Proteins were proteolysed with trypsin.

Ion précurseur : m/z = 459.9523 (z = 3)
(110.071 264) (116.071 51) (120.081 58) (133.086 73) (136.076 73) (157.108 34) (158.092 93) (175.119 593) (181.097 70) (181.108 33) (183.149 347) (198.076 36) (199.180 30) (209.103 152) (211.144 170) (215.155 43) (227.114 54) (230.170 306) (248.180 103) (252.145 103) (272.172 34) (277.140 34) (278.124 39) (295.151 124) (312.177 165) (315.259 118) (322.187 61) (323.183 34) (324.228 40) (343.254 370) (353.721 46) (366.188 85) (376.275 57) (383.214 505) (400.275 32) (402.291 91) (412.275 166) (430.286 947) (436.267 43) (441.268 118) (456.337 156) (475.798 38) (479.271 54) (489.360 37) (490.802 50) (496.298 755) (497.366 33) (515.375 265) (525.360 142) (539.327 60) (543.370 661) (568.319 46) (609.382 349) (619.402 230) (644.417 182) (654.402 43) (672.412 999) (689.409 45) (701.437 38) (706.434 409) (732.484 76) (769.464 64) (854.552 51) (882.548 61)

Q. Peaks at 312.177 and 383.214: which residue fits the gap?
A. Observed 71.037, residue mass 71.037, matched to alanine (A).

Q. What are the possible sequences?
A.
1) [TMT6plex]-LSLEPLIAHR (99%)

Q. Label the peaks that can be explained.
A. 672.412: b(4), 430.286: b(2), 496.298: y(4), 543.370: b(3), 175.119: y(1), 383.214: y(3), 706.434: y(6), 343.254: b(1), 609.382: y(5), 183.149: int(PL-CO), 230.170: intact tag, 515.375: a(3), 110.071: imm(H), 644.417: a(4), 211.144: int(PL), 412.275: b(2)-H2O, 312.177: y(2), 209.103: int(AH), 525.360: b(3)-H2O, 295.151: y(2)-NH3, 315.259: a(1), 158.092: y(1)-NH3, 402.291: a(2), 366.188: y(3)-NH3, 769.464: b(5), 882.548: b(6), 322.187: int(IAH), 479.271: y(4)-NH3, 854.552: a(6), 353.721: y(6)²⁺, 689.409: y(6)-NH3, 654.402: b(4)-H2O, 324.228: int(PLI), 157.108: y(1)-H2O, 181.108: int(AH-CO)

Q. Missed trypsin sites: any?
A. None present.